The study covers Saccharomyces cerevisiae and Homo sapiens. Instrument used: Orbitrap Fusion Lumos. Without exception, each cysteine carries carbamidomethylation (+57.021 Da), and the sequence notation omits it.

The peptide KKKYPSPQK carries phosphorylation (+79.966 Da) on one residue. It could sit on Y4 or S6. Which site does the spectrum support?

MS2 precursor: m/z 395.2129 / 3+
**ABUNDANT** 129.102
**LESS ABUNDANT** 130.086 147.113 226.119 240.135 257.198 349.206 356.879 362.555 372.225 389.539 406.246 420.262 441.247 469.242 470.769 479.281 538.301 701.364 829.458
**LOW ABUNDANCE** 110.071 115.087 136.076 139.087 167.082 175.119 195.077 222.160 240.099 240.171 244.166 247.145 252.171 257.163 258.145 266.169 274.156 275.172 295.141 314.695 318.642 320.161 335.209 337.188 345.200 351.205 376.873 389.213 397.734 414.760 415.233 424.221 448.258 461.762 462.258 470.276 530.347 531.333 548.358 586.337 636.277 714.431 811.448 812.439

The modification resides on S6; written in full, KKKYPS[Phospho]PQK. With the modification on S6 there is a fit to y5(2+) at 318.642, b4 at 548.358 and y5 at 636.277; with it on Y4 there is not.

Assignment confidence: 0.99
Assignments: y1 at 147.113; y2 at 275.172; y3 at 372.225; y5 at 636.277; y5(2+) at 318.642; b2 at 257.198; b2(2+) at 129.102; b4 at 548.358; y1-NH3 at 130.086; y2-H2O at 257.163; y2-NH3 at 258.145; y4-H3PO4 at 441.247; y5-H3PO4 at 538.301; y6-H3PO4 at 701.364; y7-H3PO4 at 829.458; y7-H3PO4(2+) at 415.233; y8-H3PO4(2+) at 479.281; b2-NH3 at 240.171; b4-H2O at 530.347; b4-NH3 at 531.333; b4-NH3(2+) at 266.169; b5-NH3(2+) at 314.695; b6-H3PO4 at 714.431; b7-H3PO4(2+) at 406.246; b8-H3PO4(2+) at 470.276; parent-H3PO4(3+) at 362.555; parent-H2O(3+) at 389.213; parent-NH3(3+) at 389.539; int PQ at 226.119; int KKY at 420.262; imm Y at 136.076